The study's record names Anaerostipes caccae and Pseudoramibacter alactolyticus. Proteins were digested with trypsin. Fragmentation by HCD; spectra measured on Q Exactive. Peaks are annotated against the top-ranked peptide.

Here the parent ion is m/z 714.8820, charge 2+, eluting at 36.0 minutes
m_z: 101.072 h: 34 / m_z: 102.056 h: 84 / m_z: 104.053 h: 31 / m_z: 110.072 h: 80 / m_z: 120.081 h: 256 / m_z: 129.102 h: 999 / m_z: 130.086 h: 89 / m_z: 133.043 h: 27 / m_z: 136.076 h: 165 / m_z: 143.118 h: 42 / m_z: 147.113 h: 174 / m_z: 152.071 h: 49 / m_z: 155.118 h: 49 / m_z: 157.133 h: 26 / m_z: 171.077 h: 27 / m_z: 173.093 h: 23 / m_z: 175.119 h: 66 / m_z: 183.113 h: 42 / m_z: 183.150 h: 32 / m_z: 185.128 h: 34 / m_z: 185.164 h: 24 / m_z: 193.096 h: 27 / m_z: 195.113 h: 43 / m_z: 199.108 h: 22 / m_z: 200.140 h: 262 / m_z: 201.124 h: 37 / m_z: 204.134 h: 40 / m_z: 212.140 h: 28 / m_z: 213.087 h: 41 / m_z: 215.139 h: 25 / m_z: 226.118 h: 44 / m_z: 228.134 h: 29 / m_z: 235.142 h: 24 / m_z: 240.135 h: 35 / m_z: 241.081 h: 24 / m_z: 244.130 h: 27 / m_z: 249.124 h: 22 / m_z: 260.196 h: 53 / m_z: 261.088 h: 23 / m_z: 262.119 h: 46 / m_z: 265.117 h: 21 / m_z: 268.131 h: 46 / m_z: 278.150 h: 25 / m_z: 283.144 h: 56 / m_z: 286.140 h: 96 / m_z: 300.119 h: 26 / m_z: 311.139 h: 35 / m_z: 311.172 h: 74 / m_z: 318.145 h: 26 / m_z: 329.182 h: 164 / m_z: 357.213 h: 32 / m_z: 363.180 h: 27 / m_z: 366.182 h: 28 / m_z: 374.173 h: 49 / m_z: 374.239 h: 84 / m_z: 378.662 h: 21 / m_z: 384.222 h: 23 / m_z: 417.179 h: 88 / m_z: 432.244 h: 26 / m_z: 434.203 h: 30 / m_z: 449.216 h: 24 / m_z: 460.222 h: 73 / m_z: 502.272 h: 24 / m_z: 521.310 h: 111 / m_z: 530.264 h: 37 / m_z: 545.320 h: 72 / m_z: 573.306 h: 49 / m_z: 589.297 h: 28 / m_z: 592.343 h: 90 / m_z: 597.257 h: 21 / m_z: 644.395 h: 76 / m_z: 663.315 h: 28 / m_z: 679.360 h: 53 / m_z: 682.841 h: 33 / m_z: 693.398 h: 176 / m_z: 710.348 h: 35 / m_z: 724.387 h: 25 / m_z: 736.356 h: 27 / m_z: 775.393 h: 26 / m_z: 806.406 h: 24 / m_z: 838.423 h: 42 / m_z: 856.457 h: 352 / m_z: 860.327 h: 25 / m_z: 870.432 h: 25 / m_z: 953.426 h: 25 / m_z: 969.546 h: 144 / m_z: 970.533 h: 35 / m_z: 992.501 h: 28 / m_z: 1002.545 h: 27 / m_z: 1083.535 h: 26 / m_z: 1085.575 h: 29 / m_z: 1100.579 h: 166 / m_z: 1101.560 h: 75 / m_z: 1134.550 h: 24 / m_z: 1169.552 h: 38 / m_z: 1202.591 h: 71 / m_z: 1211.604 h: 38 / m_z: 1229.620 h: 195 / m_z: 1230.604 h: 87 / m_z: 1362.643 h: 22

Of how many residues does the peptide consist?
Its length is 12 residues.

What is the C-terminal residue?
Residue: lysine (K).

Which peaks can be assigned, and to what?
147.113 (y1), 260.196 (y2), 374.239 (y3), 521.310 (y4), 592.343 (y5), 693.398 (y6), 856.457 (y7), 969.546 (y8), 1100.579 (y9), 1229.620 (y10), 679.360 (y11^2), 200.140 (b2), 329.182 (b3), 460.222 (b4), 573.306 (b5), 1169.552 (b10), 129.102 (y1-H2O), 130.086 (y1-NH3), 357.213 (y3-NH3), 1083.535 (y9-NH3), 1211.604 (y10-H2O), 183.113 (b2-NH3), 311.172 (b3-H2O), 173.093 (int(TA)), 228.134 (int(NI)), 261.088 (int(EM)), 262.119 (int(FN)), 265.117 (int(YT)), 374.173 (int(EMI)), 434.203 (int(TAFN)), 502.272 (int(KEMI)), 102.056 (imm(E)), 104.053 (imm(M)), 120.081 (imm(F)), 136.076 (imm(Y))

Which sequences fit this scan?
AKEMIYTAFNIK (firm, 99%)

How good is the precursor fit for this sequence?
The error is +0.8 ppm, given a calculated m/z of 714.8814.

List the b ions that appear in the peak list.
b2, b3, b4, b5 and b10.

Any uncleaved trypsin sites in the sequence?
Missed cleavages: 1; C-terminal to K2.

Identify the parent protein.
short-chain-enoyl-CoA hydratase (crt, B0M9N3, Anaerostipes caccae), residues 155 to 166.